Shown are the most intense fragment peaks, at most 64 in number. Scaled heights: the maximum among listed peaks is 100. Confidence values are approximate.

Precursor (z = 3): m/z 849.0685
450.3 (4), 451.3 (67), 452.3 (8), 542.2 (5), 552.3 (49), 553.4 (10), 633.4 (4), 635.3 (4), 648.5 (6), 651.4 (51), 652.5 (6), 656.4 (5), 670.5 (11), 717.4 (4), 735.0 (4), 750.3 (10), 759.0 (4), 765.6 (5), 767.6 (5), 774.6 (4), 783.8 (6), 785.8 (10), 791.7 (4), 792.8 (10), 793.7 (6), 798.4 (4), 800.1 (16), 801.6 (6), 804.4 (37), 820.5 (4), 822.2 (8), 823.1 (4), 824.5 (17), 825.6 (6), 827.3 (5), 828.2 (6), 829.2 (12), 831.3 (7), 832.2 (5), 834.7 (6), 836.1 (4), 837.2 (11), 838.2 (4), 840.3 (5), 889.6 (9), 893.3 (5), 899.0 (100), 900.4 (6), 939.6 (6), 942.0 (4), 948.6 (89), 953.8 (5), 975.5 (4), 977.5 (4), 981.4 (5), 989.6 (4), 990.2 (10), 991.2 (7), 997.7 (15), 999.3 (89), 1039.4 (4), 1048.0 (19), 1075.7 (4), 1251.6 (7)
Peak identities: 451.3 is y1+ +K(tmtpro) | 552.3 is y2+ +T | 651.4 is y3+ +V | 750.3 is y4+ +V | 1075.7 is y16++ | 997.7 is b17++ | 1048.0 is b18++ +T | 633.4 is y3-H2O+ | 542.2 is b5-H3PO4+ | 798.4 is b7-H3PO4+ | 635.3 is b11-H3PO4++ | 792.8 is b14-H3PO4++ | 999.3 is b18-H3PO4++ | 889.6 is y13++ or b15-H2O++ | 452.3 is y1+ 13C | 553.4 is y2+ 13C | 652.5 is y3+ 13C
Suggested sequence: (ac)-S(ph)GEDEQQEQTIAEDLVVTK(tmtpro)
Confidence in the match: good, 90%
Also possible: none close
Modified residues: acetylation on the N-terminus, phosphorylation on S1 and a TMTpro tag on K19
Molecular formula: C97[13C]7H171N24[15N]2O45P
Theoretical neutral mass: 2544.1805 Da
Share of listed intensity explained: 42%
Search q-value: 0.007
Neutral mass: 2544.184 Da

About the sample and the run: Material from Mus musculus was analysed. Urea lysis, reduction/alkylation, Lys-C/trypsin digestion, TMT16plex (heart, kidney) or TMT11plex (liver) labelling with pooled reference channel, Fe-NTA phosphopeptide enrichment; nanoLC on Orbitrap Eclipse/Lumos, SPS-MS3, FAIMS. The sample: strain: Collaborative Cross strains (mixed in multiplex); material: kidney; treatment: fasted 6 hours; extract: Fe-NTA phosphopeptide enrichment; multiplexed samples: male and female mice of 58 Collaborative Cross strains plus pooled reference. For digestion, trypsin was used. Method used for fragmentation: CID. Fragment m/z values are accurate only to about 0.5.